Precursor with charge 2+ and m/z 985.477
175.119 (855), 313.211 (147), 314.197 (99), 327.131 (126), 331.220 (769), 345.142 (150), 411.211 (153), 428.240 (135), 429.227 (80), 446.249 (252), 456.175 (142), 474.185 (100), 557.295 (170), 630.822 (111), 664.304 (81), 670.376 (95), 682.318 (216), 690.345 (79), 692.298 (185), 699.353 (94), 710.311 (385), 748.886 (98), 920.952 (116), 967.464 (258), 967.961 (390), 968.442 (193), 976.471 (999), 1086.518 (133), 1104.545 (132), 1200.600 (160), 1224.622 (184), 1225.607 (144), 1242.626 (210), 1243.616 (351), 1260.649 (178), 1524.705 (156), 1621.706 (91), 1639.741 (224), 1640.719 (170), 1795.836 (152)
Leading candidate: ESGAEVHPVTLTGMDDRR
ID confidence: 90%
Next best: none found
Modifications: none
Molecular formula: C80H132N26O30S
Theoretical neutral mass: 1968.9323 Da
Matched intensity: 74%
Bonds covered: 8 of 17
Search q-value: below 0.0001
Order not fixed by the main ion series: S2-A4, P8-D15
Explained peaks: prec-H2O^2 = 976.471 | y1 = 175.119 | y2 = 331.220 | b7 = 710.311 | y11-NH3 = 1243.616 | y3 = 446.249 | b16 = 1639.741 | a7 = 682.318 | y11-H2O = 1242.626 | b7-H2O = 692.298 | y11 = 1260.649 | b15 = 1524.705 | b17 = 1795.836 | b4 = 345.142 | y2-H2O = 313.211 | b5-H2O = 456.175 | y3-H2O = 428.240 | b4-H2O = 327.131 | y17^2 = 920.952 | y11^2 = 630.822 | b5 = 474.185 | y2-NH3 = 314.197 | y13^2 = 748.886 | y12^2 = 699.353 | b16-H2O = 1621.706 | y3-NH3 = 429.227 | y12-H2O^2 = 690.345

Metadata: The material is from Streptomyces peucetius subsp. caesius. Peptides were generated by digestion with trypsin. Instrument: Q Exactive HF (fragmentation by HCD).